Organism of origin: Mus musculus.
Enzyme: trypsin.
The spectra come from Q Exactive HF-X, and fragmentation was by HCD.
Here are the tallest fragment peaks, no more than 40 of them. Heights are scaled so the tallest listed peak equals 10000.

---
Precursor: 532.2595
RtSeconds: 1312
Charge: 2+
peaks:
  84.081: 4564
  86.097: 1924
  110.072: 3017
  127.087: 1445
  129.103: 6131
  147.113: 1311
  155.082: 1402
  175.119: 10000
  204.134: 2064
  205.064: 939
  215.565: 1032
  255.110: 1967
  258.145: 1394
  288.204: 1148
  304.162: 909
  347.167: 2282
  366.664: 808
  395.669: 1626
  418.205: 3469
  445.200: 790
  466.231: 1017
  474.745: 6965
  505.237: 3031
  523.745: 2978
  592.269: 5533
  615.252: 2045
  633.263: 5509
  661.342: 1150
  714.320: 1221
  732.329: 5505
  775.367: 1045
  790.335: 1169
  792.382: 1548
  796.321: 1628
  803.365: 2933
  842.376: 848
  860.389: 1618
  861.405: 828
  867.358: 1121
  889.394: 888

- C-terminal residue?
  Arginine (R).

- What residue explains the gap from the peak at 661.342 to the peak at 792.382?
  A difference of 131.040 is observed; it matches methionine (M), residue mass 131.040.

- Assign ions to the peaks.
  * 175.119 = y1 +R
* 661.342 = y5
* 792.382 = y6 +M
* 474.745 = y7^2 +R
* 790.335 = b6
* 395.669 = b6^2
* 889.394 = b7 +V
* 445.200 = b7^2
* 466.231 = y7-17^2
* 255.110 = b2-17
* 861.405 = a7
* 523.745 = precursor-17^2
* 110.072 = Imm-H

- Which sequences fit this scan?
  DRMSYHVR, 0.98

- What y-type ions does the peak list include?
  y1, y5, y6 and y7.

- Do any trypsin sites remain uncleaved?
  1, namely after R2.

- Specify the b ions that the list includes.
  b6 and b7.